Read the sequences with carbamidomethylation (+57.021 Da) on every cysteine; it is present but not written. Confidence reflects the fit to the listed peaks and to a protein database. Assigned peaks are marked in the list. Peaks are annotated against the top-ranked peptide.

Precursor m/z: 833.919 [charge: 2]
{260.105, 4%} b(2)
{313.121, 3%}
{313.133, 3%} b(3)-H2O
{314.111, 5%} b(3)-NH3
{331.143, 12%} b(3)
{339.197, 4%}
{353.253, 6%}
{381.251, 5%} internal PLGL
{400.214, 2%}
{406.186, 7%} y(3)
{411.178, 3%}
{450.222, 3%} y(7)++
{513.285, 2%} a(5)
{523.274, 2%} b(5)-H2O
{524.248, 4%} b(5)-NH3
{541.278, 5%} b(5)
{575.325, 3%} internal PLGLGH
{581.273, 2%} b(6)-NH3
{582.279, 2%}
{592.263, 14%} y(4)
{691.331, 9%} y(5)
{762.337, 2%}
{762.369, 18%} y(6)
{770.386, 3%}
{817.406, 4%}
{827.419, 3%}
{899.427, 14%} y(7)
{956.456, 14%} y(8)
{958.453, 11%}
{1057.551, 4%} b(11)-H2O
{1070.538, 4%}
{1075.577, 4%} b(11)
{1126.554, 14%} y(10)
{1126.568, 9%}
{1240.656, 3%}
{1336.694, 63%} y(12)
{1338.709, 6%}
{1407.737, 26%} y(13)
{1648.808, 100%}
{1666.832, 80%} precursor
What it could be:
  QMAPLGLGHAVWCAR (confidence 99%)
Modifications: only the fixed ones
Calculated monoisotopic mass: 1665.8232 Da
Intensity explained: 66%
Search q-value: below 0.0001
Protein: UTP--glucose-1-phosphate uridylyltransferase (CCNA_03752, A0A0H3CCD6)

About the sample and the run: Origin (species): Caulobacter vibrioides NA1000. The sample: strain: NA1000; material: whole cells. Proteins were cut into peptides with trypsin. Measurements were performed with timsTOF Pro as the instrument.